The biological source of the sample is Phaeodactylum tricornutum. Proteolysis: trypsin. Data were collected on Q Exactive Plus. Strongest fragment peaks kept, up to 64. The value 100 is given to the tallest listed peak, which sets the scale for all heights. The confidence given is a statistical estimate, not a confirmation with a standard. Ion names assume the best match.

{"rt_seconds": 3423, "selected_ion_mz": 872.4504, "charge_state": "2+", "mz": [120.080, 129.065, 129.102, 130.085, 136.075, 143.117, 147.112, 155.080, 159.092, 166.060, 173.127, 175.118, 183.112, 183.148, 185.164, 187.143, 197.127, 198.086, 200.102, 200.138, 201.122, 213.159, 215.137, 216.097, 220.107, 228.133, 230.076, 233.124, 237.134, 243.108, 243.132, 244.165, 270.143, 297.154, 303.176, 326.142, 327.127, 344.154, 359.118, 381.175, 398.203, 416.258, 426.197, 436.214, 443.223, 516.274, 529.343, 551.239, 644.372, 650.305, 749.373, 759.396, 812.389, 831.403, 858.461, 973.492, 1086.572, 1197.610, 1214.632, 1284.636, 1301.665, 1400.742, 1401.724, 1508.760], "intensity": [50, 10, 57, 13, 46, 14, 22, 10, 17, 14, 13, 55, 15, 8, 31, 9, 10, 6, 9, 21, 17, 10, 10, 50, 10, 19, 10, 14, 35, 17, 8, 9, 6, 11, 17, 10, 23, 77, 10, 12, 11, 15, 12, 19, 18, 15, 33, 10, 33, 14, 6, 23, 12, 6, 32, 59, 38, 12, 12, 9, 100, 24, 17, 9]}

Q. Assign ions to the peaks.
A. 175.118 y1 | 198.086 b2-H2O | 200.138 internal QV-CO | 216.097 b2 | 228.133 internal QV | 243.108 internal NQ | 303.176 y2 | 326.142 b3-H2O | 327.127 b3-NH3 | 344.154 b3 | 416.258 y3 | 426.197 b4-NH3 | 443.223 b4 | 529.343 y4 | 644.372 y5 | 759.396 y6 | 858.461 y7 | 973.492 y8 | 1086.572 y9 | 1197.610 y10-NH3 | 1214.632 y10 | 1284.636 y11-NH3 | 1301.665 y11 | 1400.742 y12

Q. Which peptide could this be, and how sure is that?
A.
1) TNQVSQLDVDDILQR [0.99]

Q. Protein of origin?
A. Uncharacterized protein (PTTT1_LOCUS16704, A0A8J9T3E8), residues 137 to 151.

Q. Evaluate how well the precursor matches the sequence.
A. The error is +3.6 ppm relative to the theoretical m/z of 872.4472.

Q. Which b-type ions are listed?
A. b2, b3 and b4.